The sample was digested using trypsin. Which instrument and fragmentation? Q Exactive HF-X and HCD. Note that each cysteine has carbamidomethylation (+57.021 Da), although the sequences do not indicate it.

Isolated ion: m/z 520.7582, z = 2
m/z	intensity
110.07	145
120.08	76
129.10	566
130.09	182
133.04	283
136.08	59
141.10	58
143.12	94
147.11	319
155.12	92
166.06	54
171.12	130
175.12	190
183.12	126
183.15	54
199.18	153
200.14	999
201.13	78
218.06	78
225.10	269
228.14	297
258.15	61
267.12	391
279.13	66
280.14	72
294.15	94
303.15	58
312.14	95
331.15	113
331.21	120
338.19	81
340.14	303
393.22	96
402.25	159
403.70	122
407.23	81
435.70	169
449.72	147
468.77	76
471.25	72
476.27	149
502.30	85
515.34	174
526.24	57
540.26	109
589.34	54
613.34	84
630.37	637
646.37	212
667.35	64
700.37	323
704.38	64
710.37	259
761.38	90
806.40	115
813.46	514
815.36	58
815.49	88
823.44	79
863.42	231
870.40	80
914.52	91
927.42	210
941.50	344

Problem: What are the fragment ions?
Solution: 147.11 [y1 +K], 294.15 [y2 +M(+15.99)], 393.22 [y3 +V], 540.26 [y4 +M(+15.99)], 710.37 [y6 +GL], 870.40 [y7 +C], 435.70 [y7++], 927.42 [y8 +G], 171.12 [b2 +LG], 331.15 [b3 +C], 129.10 [y1-H2O], 130.09 [y1-NH3], 646.37 [y6-CH4SO], 806.40 [y7-CH4SO], 403.70 [y7-CH4SO++], 863.42 [y8-CH4SO], 143.12 [a2], 303.15 [a3], 133.04 [immonium C(cam)]

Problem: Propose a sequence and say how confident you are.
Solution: {"LGCGLM(+15.99)VM(+15.99)K": "99%"}